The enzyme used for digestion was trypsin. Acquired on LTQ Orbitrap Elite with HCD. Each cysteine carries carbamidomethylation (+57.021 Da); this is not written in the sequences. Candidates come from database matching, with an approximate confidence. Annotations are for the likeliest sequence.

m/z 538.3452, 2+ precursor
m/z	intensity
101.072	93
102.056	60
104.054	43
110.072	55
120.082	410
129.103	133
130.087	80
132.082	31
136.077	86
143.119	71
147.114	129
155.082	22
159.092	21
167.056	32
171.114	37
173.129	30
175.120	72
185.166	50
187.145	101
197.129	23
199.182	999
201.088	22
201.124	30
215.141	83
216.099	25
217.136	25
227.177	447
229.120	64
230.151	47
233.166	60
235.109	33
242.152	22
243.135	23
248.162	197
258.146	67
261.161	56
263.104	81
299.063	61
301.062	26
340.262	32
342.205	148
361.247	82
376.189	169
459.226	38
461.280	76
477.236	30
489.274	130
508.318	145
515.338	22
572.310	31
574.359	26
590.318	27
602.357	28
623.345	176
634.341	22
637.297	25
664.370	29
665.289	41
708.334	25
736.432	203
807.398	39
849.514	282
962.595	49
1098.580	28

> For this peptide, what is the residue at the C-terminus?
Lysine, written K.

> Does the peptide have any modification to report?
Modifications to report: none.

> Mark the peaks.
- y1+ +K, 147.114
- y2+ +T, 248.162
- y3+ +L, 361.247
- y4+ +F, 508.318
- y5+ +D, 623.345
- y6+ +I, 736.432
- y7+ +L, 849.514
- y8+ +L, 962.595
- b2+ +LL, 227.177
- b3+ +L, 340.262
- y1-H2O+, 129.103
- y1-NH3+, 130.087
- y2-H2O+, 230.151
- a2+, 199.182
- int LT-CO, 187.145
- int LT-H2O, 197.129
- int ID-CO, 201.124
- int LT, 215.141
- int ID, 229.120
- int FL-CO, 233.166
- int DF-CO, 235.109
- int FL, 261.161
- int DF, 263.104
- int LID, 342.205
- int IDF, 376.189
- int DFLT, 477.236
- int LIDF, 489.274
- imm. F, 120.082

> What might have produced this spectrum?
LLLIDFLTK, probability 99%

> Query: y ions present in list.
y1, y2, y3, y4, y5, y6, y7 and y8.

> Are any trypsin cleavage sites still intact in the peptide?
None were missed.

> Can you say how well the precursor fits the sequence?
Since the calculated m/z is 538.3417, the error works out to +6.5 ppm.